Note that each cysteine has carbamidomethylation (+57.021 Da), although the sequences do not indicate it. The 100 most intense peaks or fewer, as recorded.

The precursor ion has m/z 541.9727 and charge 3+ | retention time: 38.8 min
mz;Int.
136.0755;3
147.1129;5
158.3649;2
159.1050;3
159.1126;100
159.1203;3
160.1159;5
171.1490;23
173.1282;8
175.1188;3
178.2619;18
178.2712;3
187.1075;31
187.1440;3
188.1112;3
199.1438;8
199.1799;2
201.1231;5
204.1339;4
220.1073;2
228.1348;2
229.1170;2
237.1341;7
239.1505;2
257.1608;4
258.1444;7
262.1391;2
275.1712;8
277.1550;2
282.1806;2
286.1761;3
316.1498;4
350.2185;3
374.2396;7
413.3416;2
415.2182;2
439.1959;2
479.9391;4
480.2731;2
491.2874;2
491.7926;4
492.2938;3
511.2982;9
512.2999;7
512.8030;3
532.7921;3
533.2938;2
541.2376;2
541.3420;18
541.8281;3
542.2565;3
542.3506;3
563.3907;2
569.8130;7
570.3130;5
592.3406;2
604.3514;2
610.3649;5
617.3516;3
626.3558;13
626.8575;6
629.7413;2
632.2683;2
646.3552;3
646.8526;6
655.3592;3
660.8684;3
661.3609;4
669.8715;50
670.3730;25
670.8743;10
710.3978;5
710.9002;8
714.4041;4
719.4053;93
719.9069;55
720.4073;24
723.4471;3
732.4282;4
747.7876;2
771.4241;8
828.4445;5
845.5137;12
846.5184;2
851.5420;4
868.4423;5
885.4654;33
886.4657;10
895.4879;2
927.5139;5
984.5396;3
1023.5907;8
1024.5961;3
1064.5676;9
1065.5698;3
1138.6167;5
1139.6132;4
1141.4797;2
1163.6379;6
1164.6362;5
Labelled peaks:
- y1+ +K, 147.1129
- y2+ +Q, 275.1712
- y3+ +V, 374.2396
- y4+ +H, 511.2982
- y5+ +V, 610.3649
- y6+ +L, 723.4471
- y7+ +K, 851.5420
- y9+ +GD, 1023.5907
- y10+ +D, 1138.6167
- y10++, 569.8130
- y11++ +L, 626.3558
- y12++ +S, 669.8715
- y13++ +V, 719.4053
- y13+++, 479.9391
- b2+ +SV, 187.1075
- b3+ +V, 286.1761
- y2-H2O+, 257.1608
- y2-NH3+, 258.1444
- y11-H2O++, 617.3516
- y12-H2O++, 660.8684
- y12-NH3++, 661.3609
- y13-H2O++, 710.3978
- a2+, 159.1126
- internal-VV-CO, 171.1490
- internal-SL-CO, 173.1282
- internal-VV, 199.1438
- internal-SL, 201.1231
- internal-VQ, 228.1348
- internal-LD, 229.1170
- internal-VH, 237.1341
- internal-SLD, 316.1498
- internal-LVH, 350.2185
- internal-VSLD, 415.2182
- a2+ isotope, 160.1159
- b2+ isotope, 188.1112
- y13+++ isotope, 480.2731
- y10++ isotope, 570.3130
- y11++ isotope, 626.8575
- y12++ isotope, 670.3730
- y12++ 2nd isotope, 670.8743
- y13-H2O++ isotope, 710.9002
- y13++ isotope, 719.9069
- y13++ 2nd isotope, 720.4073
- y9+ isotope, 1024.5961
- y10+ isotope, 1139.6132
Possible identities:
  SVVSLDGDKLVHVQK | confident
Mods: none
Calculated mass: 1622.8992 Da
Mass error: -1.8 ppm
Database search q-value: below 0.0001
Source protein: Cytosolic fatty-acid binding proteins domain-containing protein (A0A8I5N3N2)
Location: 83-97
Residues whose order the peaks leave open: S1-V2, G7-D8

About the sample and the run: The sample: organism: Papio (baboon). The protease used was trypsin. Spectra from Orbitrap Fusion Lumos, fragmentation method HCD.